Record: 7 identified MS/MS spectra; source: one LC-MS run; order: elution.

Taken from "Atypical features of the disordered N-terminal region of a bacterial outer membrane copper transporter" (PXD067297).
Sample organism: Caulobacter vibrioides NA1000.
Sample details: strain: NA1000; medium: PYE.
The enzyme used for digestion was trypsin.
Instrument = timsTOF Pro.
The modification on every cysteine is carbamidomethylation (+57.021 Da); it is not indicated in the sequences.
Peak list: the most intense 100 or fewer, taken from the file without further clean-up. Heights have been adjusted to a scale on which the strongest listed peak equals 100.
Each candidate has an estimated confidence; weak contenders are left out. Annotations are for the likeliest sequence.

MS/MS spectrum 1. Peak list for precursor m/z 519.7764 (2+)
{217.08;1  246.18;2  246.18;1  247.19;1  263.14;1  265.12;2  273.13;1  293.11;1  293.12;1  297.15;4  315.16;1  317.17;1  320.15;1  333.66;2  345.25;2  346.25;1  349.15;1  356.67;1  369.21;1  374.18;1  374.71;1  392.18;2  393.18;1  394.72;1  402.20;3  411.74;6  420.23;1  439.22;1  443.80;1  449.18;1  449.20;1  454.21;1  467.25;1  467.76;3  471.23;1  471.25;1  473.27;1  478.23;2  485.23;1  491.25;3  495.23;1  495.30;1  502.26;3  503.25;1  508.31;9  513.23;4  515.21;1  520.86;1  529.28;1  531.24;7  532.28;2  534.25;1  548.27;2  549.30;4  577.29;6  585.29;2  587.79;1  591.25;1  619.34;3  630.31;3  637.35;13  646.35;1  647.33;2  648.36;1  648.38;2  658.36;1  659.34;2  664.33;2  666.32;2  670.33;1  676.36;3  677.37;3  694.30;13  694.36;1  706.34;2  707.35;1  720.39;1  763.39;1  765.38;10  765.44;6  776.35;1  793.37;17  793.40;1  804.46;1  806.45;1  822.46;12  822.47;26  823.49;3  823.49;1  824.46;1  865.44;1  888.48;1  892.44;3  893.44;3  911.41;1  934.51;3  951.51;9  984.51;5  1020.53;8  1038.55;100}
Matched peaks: precursor = 1038.55, y7 = 822.47, b7 = 793.37, b6 = 694.30, y5 = 637.35, a7 = 765.38, y4 = 508.31, y8 = 951.51, b5 = 531.24, y6 = 765.44, y7 2+ = 411.74, b5-H2O = 513.23, int EGK-H2O = 297.15, y5-H2O = 619.34, b4 = 402.20, int EYVV = 491.25, b8 13C = 893.44, b8 = 892.44, int GKEY = 478.23, y3 = 345.25, y7-H2O = 804.46, b2 = 217.08, int EGK = 315.16, b7-NH3 = 776.35, y2 = 246.18, y6-NH3 2+ = 374.71, a5 = 503.25
Peptide matches:
1. SEGKEYVVK (99%)

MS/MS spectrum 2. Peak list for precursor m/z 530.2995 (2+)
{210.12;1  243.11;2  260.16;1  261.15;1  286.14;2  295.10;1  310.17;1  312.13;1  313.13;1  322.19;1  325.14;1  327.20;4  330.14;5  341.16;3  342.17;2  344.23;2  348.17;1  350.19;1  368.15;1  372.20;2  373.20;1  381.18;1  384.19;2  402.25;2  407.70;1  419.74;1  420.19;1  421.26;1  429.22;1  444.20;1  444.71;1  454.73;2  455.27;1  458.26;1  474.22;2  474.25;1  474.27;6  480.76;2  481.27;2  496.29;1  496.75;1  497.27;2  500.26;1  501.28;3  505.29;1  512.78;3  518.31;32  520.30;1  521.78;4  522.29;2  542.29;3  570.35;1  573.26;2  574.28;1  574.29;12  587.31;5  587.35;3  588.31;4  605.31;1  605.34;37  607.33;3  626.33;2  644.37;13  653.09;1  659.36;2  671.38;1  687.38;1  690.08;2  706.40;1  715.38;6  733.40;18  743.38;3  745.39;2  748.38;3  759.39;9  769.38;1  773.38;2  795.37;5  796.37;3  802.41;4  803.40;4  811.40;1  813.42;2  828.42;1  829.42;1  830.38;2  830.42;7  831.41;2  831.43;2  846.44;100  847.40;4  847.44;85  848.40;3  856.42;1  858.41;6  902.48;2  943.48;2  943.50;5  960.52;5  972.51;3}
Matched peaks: y5 = 605.34, y4 = 518.31, y6 = 733.40, y7-NH3 = 830.42, y6-H2O = 715.38, y8 = 960.52, y8-NH3 = 943.50, int NQS = 330.14, precursor-NH3 2+ = 521.78, b3 = 327.20, y4-NH3 = 501.28, b5 = 542.29, y8 2+ = 480.76, y7-H2O = 829.42, b3-NH3 = 310.17, b4 = 455.27, int NQS-H2O = 312.13, y3 = 421.26, b7-NH3 = 769.38
Peptide matches:
1. VINQSPFVR (99%)
Another precursor seems to contribute: TLSDGIAEVR/2 at m/z 530.78, with b5 = 474.22, y4 = 474.27, y5 = 587.35, y6 = 644.37, y8 = 846.44

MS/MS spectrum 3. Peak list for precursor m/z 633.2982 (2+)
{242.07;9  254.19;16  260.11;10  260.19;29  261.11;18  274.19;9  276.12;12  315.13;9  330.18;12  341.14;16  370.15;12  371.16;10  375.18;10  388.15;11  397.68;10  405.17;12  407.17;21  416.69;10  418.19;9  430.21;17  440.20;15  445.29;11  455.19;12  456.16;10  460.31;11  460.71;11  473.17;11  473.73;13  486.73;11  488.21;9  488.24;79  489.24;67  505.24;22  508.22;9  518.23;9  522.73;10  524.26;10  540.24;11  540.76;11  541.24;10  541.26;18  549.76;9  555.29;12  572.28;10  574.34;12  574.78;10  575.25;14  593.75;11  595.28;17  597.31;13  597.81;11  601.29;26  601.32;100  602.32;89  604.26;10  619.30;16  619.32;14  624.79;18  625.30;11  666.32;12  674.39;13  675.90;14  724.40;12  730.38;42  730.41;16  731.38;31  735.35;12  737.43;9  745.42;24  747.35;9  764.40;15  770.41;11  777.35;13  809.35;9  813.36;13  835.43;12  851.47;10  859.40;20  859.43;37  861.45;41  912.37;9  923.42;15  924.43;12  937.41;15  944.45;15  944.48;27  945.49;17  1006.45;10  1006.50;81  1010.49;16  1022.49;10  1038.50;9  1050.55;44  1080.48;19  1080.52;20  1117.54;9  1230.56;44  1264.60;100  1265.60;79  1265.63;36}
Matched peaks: precursor-NH3 2+ = 624.79, y5 = 595.28, y8 = 923.42, y7-NH3 = 777.35, y6 = 666.32, precursor-NH3 2+ 13C = 625.30, y4 = 524.26, y9 = 1022.49
Peptide matches:
1. WGVEQAADYAR (90%)

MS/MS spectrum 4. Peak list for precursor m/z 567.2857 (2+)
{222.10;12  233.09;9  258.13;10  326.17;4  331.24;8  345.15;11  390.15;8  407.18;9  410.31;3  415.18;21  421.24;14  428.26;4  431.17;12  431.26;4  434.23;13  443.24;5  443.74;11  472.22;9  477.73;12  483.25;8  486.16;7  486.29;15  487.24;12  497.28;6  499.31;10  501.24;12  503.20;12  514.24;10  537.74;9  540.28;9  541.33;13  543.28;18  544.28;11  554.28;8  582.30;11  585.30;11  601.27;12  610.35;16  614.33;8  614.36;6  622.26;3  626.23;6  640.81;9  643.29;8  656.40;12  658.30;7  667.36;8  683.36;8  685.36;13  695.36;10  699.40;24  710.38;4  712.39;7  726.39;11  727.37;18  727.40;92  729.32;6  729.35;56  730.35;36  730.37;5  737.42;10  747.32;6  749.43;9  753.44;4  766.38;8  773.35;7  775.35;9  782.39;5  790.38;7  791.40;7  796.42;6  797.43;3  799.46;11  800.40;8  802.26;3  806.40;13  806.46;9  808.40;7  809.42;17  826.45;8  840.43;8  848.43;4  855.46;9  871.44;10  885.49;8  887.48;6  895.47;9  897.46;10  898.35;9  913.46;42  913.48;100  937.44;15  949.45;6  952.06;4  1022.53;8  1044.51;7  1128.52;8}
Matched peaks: b8 = 913.48, b7 = 727.40, a7 = 699.40, int DLDA = 415.18, b5 = 541.33, b8-H2O = 895.47, y3 = 407.18, a8 = 885.49, b9 = 1044.51, y8 = 949.45, b7-NH3 = 710.38
Peptide matches:
1. ALKDLDAWMA (98%)

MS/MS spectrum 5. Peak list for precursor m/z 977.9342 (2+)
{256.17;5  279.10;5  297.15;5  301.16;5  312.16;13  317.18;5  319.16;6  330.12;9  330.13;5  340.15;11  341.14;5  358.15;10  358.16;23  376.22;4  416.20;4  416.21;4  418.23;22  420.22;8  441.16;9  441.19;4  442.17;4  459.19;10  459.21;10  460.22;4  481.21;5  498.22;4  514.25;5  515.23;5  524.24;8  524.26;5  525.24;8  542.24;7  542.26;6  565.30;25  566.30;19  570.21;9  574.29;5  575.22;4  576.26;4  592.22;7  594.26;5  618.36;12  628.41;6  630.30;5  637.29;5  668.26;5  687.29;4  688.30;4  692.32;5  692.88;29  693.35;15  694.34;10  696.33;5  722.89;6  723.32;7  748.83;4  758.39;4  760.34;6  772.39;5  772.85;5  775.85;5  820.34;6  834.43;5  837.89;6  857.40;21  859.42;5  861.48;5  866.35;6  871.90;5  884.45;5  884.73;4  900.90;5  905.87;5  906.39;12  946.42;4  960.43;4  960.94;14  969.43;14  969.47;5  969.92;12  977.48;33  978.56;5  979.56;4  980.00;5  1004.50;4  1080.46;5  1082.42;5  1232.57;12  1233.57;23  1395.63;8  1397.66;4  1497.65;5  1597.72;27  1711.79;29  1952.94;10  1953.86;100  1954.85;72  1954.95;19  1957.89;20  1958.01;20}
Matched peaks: y13 = 1597.72, y5 = 565.30, b3 = 358.16, y4 = 418.23, y7 = 857.40, precursor-NH3 2+ = 969.43, precursor-NH3 2+ 13C = 969.92, y10 = 1232.57, b3-H2O = 340.15, b4 = 459.21, y11 = 1395.63, b5-H2O = 542.24, b6 = 723.32, b7-NH3 = 820.34, b9-H2O = 1080.46, y12 2+ = 748.83, b4-H2O = 441.19
Peptide matches:
1. EDITTYNNFYEFGVDK (90%)

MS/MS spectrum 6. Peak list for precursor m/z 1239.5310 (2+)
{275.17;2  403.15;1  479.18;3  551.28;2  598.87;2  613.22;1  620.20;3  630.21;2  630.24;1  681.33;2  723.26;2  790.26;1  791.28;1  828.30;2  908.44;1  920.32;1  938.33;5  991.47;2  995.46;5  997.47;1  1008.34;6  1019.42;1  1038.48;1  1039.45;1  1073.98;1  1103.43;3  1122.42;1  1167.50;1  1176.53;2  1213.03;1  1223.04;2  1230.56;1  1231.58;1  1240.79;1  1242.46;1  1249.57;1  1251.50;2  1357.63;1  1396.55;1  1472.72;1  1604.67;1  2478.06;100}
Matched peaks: precursor = 2478.06, b10 = 1008.34, y8 = 995.46, b6 = 620.20, b11-H2O = 1103.43, y4 = 551.28, y2 = 275.17, y11 = 1357.63, y18 2+ = 1038.48, b8-H2O = 790.26, y19 2+ = 1073.98, b4 = 403.15, y7 = 908.44, b13 = 1396.55
Peptide matches:
1. DDTAGCTSEALQFSSEVEEFQK (90%)

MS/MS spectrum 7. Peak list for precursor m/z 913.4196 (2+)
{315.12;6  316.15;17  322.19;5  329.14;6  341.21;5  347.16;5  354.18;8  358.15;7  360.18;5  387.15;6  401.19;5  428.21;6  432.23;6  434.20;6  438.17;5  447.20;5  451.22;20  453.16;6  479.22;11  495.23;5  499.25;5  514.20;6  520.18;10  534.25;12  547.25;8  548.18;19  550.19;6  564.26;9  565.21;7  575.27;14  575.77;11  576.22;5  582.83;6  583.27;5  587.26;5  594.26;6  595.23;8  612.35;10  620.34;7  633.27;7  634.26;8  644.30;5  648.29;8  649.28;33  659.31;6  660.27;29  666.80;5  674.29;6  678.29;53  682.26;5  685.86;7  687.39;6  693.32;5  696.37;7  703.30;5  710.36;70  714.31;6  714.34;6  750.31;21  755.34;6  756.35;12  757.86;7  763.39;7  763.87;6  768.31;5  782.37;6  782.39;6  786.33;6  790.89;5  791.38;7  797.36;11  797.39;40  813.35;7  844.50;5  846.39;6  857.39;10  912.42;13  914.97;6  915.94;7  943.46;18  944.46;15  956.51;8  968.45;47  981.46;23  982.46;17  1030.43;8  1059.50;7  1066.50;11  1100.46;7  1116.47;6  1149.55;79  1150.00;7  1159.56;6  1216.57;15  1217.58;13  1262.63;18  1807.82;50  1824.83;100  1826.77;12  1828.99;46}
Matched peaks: y5 = 710.36, y6 = 797.39, b7-H2O = 750.31, a4 = 451.22, b3 = 316.15, y10 = 1216.57, y10 13C = 1217.58, b4 = 479.22, y13 2+ = 813.35, y3-H2O = 432.23, b10 = 1116.47, y9 = 1159.56
Peptide matches:
1. SLDYMGTNFSPYQFR (99%)